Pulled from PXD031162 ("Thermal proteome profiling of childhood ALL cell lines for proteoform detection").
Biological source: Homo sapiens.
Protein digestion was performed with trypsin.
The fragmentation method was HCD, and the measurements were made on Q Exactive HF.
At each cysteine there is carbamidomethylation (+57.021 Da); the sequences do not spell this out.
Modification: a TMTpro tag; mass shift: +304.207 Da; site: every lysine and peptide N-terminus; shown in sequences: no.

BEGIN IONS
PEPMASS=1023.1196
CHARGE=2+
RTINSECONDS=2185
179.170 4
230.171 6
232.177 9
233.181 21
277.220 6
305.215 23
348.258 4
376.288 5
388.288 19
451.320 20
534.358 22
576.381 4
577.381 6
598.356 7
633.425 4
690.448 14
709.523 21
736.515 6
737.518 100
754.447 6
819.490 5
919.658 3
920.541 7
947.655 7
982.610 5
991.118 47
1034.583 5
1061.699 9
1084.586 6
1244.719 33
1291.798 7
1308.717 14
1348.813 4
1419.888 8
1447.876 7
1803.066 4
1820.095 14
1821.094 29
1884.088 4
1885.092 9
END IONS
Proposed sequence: KPLNTEGVM[Oxidation]K
Confidence: 0.99
Precursor error: +3.6 ppm; Explained intensity: 70%; Species: Homo sapiens
Fragment ions: 451.320 y1; 598.356 y2; 754.447 y4; 1308.717 y9; 737.518 b1; 947.655 b3; 1061.699 b4; 1291.798 b6; 1348.813 b7; 1447.876 b8; 534.358 y2-CH4SO; 633.425 y3-CH4SO; 690.448 y4-CH4SO; 819.490 y5-CH4SO; 920.541 y6-CH4SO; 1034.583 y7-CH4SO; 1244.719 y9-CH4SO; 709.523 a1; 919.658 a3; 1419.888 a8; 991.118 precursor-CH4SO²⁺; 305.215 intact tag